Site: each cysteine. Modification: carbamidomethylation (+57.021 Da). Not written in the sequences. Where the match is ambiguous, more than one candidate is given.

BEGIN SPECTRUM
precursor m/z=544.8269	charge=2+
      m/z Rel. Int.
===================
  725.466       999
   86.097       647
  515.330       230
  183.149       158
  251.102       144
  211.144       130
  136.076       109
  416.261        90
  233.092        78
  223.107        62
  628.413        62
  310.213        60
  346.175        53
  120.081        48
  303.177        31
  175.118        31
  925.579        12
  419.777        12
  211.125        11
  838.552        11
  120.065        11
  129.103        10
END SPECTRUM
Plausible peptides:
#1 YSIPIVIAGR [high, 99%]
Chemical formula: C51H85N13O13; Monoisotopic mass: 1087.6390 Da; Explained intensity: 97%; Bonds covered: 8 of 9; Organism: Nematostella vectensis; Neutral mass: 1087.639 Da; Order not fixed by the main ion series: A8-G9
Labelled peaks:
y1 +R 175.118
y3 +AG 303.177
y4 +I 416.261
y5 +V 515.330
y6 +I 628.413
y7 +P 725.466
y8 +I 838.552
y8 2+ 419.777
y9 +S 925.579
b2 +YS 251.102
b2-H2O 233.092
b3-H2O 346.175
a2 223.107
int(IP-CO) 183.149
int(IP) 211.144
int(PIV) 310.213
immonium L/I 86.097
immonium Y 136.076

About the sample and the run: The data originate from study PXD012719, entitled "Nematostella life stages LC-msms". Species sampled: Nematostella vectensis. The peptides come from proteins digested with trypsin. The data come from Q Exactive. Charge deconvolution was applied to those fragments whose charge was readable.